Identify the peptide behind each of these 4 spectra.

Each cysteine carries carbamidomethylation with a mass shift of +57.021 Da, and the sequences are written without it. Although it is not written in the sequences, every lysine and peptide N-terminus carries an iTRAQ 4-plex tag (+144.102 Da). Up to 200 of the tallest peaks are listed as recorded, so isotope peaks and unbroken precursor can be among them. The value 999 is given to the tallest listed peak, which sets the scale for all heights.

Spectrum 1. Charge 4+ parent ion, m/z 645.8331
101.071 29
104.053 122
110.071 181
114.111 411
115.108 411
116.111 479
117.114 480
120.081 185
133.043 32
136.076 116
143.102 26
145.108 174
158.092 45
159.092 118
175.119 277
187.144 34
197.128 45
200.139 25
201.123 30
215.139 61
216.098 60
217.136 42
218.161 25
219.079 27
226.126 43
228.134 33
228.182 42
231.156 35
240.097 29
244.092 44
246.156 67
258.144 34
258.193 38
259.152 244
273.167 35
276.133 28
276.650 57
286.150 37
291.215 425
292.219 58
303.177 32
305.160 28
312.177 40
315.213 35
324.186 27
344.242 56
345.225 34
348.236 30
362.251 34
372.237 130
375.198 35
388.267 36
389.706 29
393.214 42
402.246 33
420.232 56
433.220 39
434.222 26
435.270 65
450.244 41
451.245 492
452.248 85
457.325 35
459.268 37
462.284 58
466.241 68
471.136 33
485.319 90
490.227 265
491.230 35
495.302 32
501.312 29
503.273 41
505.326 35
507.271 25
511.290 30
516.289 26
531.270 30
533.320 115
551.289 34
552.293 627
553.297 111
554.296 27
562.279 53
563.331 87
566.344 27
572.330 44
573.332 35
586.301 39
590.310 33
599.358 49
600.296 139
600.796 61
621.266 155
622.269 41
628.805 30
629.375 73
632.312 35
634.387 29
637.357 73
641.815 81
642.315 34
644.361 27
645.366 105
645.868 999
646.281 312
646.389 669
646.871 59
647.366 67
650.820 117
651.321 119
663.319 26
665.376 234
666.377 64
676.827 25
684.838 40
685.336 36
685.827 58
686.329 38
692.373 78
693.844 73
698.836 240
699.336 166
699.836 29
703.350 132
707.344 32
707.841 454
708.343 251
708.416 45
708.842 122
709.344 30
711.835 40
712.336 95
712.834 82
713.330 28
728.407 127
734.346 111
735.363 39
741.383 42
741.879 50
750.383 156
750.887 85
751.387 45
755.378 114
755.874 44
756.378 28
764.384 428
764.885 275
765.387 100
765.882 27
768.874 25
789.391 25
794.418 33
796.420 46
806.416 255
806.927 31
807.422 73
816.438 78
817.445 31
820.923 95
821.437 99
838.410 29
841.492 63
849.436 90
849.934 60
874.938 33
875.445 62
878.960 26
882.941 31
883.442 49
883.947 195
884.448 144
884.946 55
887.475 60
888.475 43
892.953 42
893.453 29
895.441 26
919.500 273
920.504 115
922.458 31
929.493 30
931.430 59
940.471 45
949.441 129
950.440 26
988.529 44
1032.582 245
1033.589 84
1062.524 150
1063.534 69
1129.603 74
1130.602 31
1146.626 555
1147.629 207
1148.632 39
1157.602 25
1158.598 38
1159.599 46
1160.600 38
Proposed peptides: {"TEDMISQLHTNLLGSMLTCK": "99%"}
Mods: only the fixed ones | Precursor error: +1.2 ppm
Fragment assignments:
- y1 +K, 291.22
- y2 +C, 451.25
- y2^2+, 226.13
- y3 +T, 552.29
- y3^2+, 276.65
- y4 +L, 665.38
- y5 +M, 796.42
- y6 +S, 883.44
- y7 +G, 940.47
- y13^2+, 816.44
- b1 +T, 246.16
- b2 +E, 375.20
- b3 +D, 490.23
- b4 +M, 621.27
- b5 +I, 734.35
- b7 +SQ, 949.44
- b8 +L, 1062.52
- b9^2+ +H, 600.30
- b10^2+ +T, 650.82
- b11^2+ +N, 707.84
- b12^2+ +L, 764.38
- b13^2+ +L, 820.92
- b14^2+ +G, 849.44
- b15^2+ +S, 892.95
- y4-H2O, 647.37
- y4-H2O^2+, 324.19
- y5-H2O^2+, 389.71
- y6-H2O^2+, 433.22
- y7-H2O, 922.46
- b7-H2O, 931.43
- b10-H2O^2+, 641.82
- b11-H2O^2+, 698.84
- b12-H2O^2+, 755.38
- b15-H2O^2+, 883.95
- a1, 218.16
- internal LT-CO, 187.14
- internal LT-H2O, 197.13
- internal NL-CO, 200.14
- internal IS, 201.12
- internal LT, 215.14
- internal SQ, 216.10
- internal SM, 219.08
- internal NL, 228.13
- internal LGS, 258.14
- internal SQLH, 466.24
- Imm-Q, 101.07
- Imm-M, 104.05
- Imm-H, 110.07
- Imm-C(cam), 133.04
- whole tag, 145.11
- reporter ion, 114.11
- reporter ion, 115.11
- reporter ion, 116.11
- reporter ion, 117.11
- y1 iso1, 292.22
- y2 iso1, 452.25
- b3 iso1, 491.23
- y3 iso1, 553.30
- y3 iso2, 554.30
- b9^2+ iso1, 600.80
- b4 iso1, 622.27
- b10-H2O^2+ iso1, 642.32
- b10^2+ iso1, 651.32
- y4 iso1, 666.38
- b11-H2O^2+ iso1, 699.34
- b11-H2O^2+ iso2, 699.84
- b11^2+ iso1, 708.34
- b11^2+ iso2, 708.84
- b11^2+ iso3, 709.34
- b12-H2O^2+ iso1, 755.87
- b12-H2O^2+ iso2, 756.38
- b12^2+ iso1, 764.89
- b12^2+ iso2, 765.39
- b12^2+ iso3, 765.88
- b14^2+ iso1, 849.93
- b15-H2O^2+ iso1, 884.45
- b15-H2O^2+ iso2, 884.95
- b15^2+ iso1, 893.45
- b7 iso1, 950.44
- b8 iso1, 1063.53

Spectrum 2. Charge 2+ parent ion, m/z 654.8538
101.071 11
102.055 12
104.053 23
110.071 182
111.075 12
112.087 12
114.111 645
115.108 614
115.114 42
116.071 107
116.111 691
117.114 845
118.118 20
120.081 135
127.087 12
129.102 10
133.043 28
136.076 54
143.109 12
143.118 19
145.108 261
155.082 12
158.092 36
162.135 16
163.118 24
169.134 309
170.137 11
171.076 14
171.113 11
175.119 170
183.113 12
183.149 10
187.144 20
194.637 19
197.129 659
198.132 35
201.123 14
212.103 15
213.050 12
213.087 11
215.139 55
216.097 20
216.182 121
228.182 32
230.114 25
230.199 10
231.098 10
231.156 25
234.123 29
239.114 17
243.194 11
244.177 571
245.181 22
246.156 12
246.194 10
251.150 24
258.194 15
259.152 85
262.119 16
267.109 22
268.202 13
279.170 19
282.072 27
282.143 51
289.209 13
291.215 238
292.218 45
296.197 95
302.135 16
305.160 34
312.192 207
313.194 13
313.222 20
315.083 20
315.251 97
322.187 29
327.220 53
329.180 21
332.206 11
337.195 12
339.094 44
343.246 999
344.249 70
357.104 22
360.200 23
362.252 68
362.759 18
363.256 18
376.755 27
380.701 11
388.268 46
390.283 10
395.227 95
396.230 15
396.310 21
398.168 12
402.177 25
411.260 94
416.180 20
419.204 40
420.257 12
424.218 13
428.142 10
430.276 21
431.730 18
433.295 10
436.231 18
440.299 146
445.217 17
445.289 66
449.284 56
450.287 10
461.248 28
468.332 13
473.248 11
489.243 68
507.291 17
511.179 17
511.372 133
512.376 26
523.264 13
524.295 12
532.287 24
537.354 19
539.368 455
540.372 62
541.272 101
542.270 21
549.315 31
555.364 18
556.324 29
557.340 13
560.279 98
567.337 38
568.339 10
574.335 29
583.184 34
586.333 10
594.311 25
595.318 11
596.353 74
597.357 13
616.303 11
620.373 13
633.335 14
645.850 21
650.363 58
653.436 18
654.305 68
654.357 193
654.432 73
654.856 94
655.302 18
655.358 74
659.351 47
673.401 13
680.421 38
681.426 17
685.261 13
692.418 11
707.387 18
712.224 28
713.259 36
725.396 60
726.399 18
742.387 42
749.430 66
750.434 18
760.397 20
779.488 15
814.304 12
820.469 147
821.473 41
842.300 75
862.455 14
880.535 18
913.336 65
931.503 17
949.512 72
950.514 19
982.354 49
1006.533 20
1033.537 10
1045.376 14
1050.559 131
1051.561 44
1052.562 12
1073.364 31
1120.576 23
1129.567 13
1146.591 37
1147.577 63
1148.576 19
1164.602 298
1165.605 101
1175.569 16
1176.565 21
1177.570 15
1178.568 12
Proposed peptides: {"NTEAVTLNFR": "99%"}
Mods: only the fixed ones | Precursor error: -1.9 ppm
Fragment assignments:
- y1 +R, 175.12
- y2 +F, 322.19
- y3 +N, 436.23
- y4 +L, 549.32
- y5 +T, 650.36
- y6 +V, 749.43
- y7 +A, 820.47
- y8 +E, 949.51
- y9 +T, 1050.56
- b1 +N, 259.15
- b2 +T, 360.20
- b3 +E, 489.24
- b4 +A, 560.28
- b5 +V, 659.35
- b6 +T, 760.40
- y1-NH3, 158.09
- y2-NH3, 305.16
- y3-NH3, 419.20
- y4-NH3, 532.29
- y5-NH3, 633.34
- y8-H2O, 931.50
- y9-NH3, 1033.54
- b6-H2O, 742.39
- a1, 231.16
- a2, 332.21
- a3, 461.25
- prec-H2O^2+, 645.85
- prec^2+, 654.86
- Imm-E, 102.06
- Imm-R-NH3, 112.09
- Imm-F, 120.08
- whole tag, 145.11
- reporter ion, 114.11
- reporter ion, 115.11
- reporter ion, 115.11
- reporter ion, 116.11
- reporter ion, 117.11
- reporter ion iso1, 118.12
- prec^2+ iso1, 655.36
- y6 iso1, 750.43
- y7 iso1, 821.47
- y8 iso1, 950.51
- y9 iso1, 1051.56
- y9 iso2, 1052.56

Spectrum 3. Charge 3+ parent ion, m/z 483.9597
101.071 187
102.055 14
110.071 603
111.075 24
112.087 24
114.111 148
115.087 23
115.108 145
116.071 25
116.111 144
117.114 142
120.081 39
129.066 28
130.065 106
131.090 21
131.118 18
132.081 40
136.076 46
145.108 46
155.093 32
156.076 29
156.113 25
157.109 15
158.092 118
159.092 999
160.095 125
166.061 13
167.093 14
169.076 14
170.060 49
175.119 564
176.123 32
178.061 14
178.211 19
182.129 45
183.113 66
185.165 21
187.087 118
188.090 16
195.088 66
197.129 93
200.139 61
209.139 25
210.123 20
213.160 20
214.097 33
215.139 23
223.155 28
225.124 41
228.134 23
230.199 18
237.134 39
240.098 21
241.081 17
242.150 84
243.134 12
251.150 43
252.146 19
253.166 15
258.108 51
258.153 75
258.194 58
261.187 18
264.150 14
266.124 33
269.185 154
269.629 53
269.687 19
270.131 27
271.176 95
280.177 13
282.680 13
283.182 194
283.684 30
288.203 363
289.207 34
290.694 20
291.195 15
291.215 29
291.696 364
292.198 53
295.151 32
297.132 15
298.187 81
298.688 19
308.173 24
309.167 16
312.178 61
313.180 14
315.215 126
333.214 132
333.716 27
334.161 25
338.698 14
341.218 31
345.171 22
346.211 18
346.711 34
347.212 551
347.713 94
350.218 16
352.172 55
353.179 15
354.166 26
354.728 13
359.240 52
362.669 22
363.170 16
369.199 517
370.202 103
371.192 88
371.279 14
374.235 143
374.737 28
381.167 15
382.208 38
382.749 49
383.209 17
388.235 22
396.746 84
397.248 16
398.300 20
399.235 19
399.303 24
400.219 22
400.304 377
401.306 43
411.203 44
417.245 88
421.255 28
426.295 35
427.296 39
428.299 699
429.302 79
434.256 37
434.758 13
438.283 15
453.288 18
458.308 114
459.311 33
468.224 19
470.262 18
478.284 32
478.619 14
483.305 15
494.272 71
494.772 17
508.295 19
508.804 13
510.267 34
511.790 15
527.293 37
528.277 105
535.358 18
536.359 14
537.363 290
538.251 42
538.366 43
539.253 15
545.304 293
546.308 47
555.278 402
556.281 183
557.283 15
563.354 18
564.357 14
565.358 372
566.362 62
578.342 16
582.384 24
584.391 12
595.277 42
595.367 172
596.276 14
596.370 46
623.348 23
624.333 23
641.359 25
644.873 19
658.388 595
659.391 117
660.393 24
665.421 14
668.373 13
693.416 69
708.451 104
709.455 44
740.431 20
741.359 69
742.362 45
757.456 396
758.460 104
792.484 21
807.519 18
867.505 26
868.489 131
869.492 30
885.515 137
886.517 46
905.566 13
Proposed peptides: {"LGLHQVLQELR": "99%"}
Mods: only the fixed ones | Precursor error: -0.9 ppm
Fragment assignments:
- y1 +R, 175.12
- y2 +L, 288.20
- y3 +E, 417.25
- y4 +Q, 545.30
- y5 +L, 658.39
- y6 +V, 757.46
- y7 +Q, 885.52
- y8^2+ +H, 511.79
- b1 +L, 258.19
- b2 +G, 315.22
- b3 +L, 428.30
- b4 +H, 565.36
- b4^2+, 283.18
- b5 +Q, 693.42
- b5^2+, 347.21
- b6 +V, 792.48
- b6^2+, 396.75
- b7 +L, 905.57
- b7^2+, 453.29
- y1-H2O, 157.11
- y1-NH3, 158.09
- y2-NH3, 271.18
- y3-H2O, 399.24
- y3-NH3, 400.22
- y4-H2O, 527.29
- y4-NH3, 528.28
- y4-H2O^2+, 264.15
- y5-NH3, 641.36
- y6-NH3, 740.43
- y7-H2O, 867.51
- y7-NH3, 868.49
- y7-H2O^2+, 434.26
- b5-NH3^2+, 338.70
- b6-NH3^2+, 388.24
- b8-NH3^2+, 508.80
- a1, 230.20
- a3, 400.30
- a4, 537.36
- a5, 665.42
- prec-NH3^3+, 478.28
- internal VL-CO, 185.17
- internal QV-CO, 200.14
- internal VL, 213.16
- internal EL-CO, 215.14
- internal LH-CO, 223.16
- internal EL-H2O, 225.12
- internal QV, 228.13
- internal QE-H2O, 240.10
- internal LQ, 242.15
- internal EL, 243.13
- internal LH, 251.15
- internal QE, 258.11
- internal HQ, 266.12
- internal GLH, 308.17
- internal QVL, 341.22
- internal LQE-H2O, 353.18
- internal LQE, 371.19
- internal VLQE, 470.26
- Imm-Q, 101.07
- Imm-E, 102.06
- Imm-H, 110.07
- Imm-R-NH3, 112.09
- whole tag, 145.11
- reporter ion, 114.11
- reporter ion, 115.11
- reporter ion, 116.11
- reporter ion, 117.11
- Imm-H iso1, 111.08
- y1 iso1, 176.12
- b4^2+ iso1, 283.68
- y2 iso1, 289.21
- b5^2+ iso1, 347.71
- b6^2+ iso1, 397.25
- a3 iso1, 401.31
- b3 iso1, 429.30
- y7-H2O^2+ iso1, 434.76
- prec-NH3^3+ iso1, 478.62
- a4 iso1, 538.37
- y4 iso1, 546.31
- b4 iso1, 566.36
- y5 iso1, 659.39
- y5 iso2, 660.39
- y6 iso1, 758.46
- y7-NH3 iso1, 869.49
- y7 iso1, 886.52

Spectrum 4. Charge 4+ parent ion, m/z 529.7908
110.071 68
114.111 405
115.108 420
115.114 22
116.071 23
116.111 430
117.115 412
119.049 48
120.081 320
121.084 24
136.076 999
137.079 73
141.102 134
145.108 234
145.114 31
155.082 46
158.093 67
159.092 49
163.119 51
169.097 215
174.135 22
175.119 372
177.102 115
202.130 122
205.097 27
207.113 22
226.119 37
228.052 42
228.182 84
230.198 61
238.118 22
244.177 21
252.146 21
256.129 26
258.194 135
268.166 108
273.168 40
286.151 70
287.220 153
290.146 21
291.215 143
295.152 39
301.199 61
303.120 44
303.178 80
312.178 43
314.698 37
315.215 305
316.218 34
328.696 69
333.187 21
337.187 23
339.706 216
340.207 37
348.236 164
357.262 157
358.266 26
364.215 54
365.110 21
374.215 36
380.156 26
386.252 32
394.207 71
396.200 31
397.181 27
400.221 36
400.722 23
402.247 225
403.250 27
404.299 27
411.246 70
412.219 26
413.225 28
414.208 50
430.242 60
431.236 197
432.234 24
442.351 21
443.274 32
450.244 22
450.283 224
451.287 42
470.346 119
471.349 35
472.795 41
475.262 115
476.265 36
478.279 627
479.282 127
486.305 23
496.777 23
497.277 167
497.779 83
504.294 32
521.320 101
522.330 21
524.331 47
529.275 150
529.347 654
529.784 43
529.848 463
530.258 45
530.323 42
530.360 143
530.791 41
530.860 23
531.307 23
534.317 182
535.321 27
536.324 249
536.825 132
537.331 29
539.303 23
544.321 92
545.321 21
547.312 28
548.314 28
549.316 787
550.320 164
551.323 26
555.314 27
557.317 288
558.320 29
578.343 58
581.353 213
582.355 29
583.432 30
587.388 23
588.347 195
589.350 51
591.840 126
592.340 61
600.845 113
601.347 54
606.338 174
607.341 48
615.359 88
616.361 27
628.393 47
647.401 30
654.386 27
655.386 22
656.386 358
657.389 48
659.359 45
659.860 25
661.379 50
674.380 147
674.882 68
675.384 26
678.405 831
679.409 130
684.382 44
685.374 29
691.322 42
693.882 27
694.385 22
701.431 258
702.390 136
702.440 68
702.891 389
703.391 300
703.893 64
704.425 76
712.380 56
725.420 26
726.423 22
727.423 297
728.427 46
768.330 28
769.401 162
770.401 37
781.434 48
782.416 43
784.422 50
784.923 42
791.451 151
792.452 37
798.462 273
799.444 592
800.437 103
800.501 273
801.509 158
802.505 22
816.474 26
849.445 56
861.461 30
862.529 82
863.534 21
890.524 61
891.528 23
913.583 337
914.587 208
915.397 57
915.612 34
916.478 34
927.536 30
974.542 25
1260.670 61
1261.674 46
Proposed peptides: {"GIYAYGFEKPSAIQQR": "99%"}
Mods: only the fixed ones | Precursor error: -0.7 ppm
Fragment assignments:
- y1 +R, 175.12
- y2 +Q, 303.18
- y3 +Q, 431.24
- y4 +I, 544.32
- y5 +A, 615.36
- y6 +S, 702.39
- y7 +P, 799.44
- y7^2+, 400.22
- y8^2+ +K, 536.32
- y9^2+ +E, 600.85
- y10^2+ +F, 674.38
- y11^2+ +G, 702.89
- y12^2+ +Y, 784.42
- b1 +G, 202.13
- b2 +I, 315.22
- b3 +Y, 478.28
- b4 +A, 549.32
- b5 +Y, 712.38
- b6 +G, 769.40
- b7 +F, 916.48
- b9^2+ +EK, 659.36
- y1-NH3, 158.09
- y2-NH3, 286.15
- y3-H2O, 413.23
- y3-NH3, 414.21
- y6-H2O, 684.38
- y7-H2O, 781.43
- y7-NH3, 782.42
- y9-H2O^2+, 591.84
- y11-H2O^2+, 693.88
- a1, 174.14
- a2, 287.22
- a3, 450.28
- a4, 521.32
- internal GF-CO, 177.10
- internal GF, 205.10
- internal PSA-H2O, 238.12
- internal PSA, 256.13
- internal EK, 402.25
- internal GFEK, 606.34
- Imm-F, 120.08
- Imm-Y, 136.08
- whole tag, 145.11
- reporter ion, 114.11
- reporter ion, 115.11
- reporter ion, 115.11
- reporter ion, 116.11
- reporter ion, 117.12
- Imm-F iso1, 121.08
- Imm-Y iso1, 137.08
- b2 iso1, 316.22
- y7^2+ iso1, 400.72
- internal EK iso1, 403.25
- a3 iso1, 451.29
- b3 iso1, 479.28
- y8^2+ iso1, 536.83
- y8^2+ iso2, 537.33
- y4 iso1, 545.32
- b4 iso1, 550.32
- b4 iso2, 551.32
- y9-H2O^2+ iso1, 592.34
- y9^2+ iso1, 601.35
- internal GFEK iso1, 607.34
- y5 iso1, 616.36
- b9^2+ iso1, 659.86
- y10^2+ iso1, 674.88
- y10^2+ iso2, 675.38
- y11-H2O^2+ iso1, 694.39
- y11^2+ iso1, 703.39
- y11^2+ iso2, 703.89
- b6 iso1, 770.40
- y12^2+ iso1, 784.92

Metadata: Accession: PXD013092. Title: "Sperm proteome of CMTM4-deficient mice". The sample originates from Mus musculus. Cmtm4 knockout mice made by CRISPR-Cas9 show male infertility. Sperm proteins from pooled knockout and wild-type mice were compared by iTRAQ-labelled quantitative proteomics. Proteins were proteolysed with trypsin. Instrument | Q Exactive.